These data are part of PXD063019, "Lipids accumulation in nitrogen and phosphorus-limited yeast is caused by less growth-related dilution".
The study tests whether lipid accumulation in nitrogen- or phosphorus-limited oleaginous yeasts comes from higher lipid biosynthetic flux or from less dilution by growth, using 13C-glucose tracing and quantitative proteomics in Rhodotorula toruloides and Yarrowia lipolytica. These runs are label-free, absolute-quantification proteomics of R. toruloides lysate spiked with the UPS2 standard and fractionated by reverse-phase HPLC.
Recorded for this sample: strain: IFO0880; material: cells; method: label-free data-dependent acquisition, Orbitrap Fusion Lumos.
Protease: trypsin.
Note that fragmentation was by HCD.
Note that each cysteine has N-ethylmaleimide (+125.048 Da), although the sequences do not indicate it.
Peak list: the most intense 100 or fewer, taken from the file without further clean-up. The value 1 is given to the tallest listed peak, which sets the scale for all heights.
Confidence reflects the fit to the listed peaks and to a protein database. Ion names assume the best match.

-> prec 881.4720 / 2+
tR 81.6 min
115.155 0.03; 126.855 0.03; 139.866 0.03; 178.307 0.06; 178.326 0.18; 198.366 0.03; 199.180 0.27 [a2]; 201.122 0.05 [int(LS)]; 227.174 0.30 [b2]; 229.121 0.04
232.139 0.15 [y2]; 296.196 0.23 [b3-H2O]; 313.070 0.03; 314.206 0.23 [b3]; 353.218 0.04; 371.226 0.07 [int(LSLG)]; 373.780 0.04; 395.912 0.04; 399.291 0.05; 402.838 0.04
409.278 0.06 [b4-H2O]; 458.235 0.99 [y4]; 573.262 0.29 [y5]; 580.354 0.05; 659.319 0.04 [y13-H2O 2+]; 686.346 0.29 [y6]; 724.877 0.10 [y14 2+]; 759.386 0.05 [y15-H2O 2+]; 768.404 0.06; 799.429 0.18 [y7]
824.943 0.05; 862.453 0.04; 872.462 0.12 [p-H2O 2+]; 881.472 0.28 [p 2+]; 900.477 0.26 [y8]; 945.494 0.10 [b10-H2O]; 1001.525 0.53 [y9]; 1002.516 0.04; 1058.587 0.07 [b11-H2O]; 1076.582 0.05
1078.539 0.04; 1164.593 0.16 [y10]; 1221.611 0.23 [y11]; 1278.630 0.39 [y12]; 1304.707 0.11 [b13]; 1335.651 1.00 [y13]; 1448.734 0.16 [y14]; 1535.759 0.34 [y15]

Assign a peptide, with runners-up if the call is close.
ILSLGGGYTTILDPEGR, 99%

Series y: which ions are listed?
y2, y4, y5, y6, y7, y8, y9, y10, y11, y12, y13, y14 and y15.

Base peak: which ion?
Ion: y13. m/z: 1335.651. Corresponds to the last 13 residues (GGGYTTILDPEGR), charge 1+.

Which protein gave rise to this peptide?
RHTO0S02e15478g1_1 (RHTO0S_02e15478g, A0A061AK48, Rhodotorula toruloides), residues 242 to 258 (other genes whose proteins hold it: 1).

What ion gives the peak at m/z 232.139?
The ion y2 gives the peak at m/z 232.139; it corresponds to the last 2 residues (GR), charge 1+.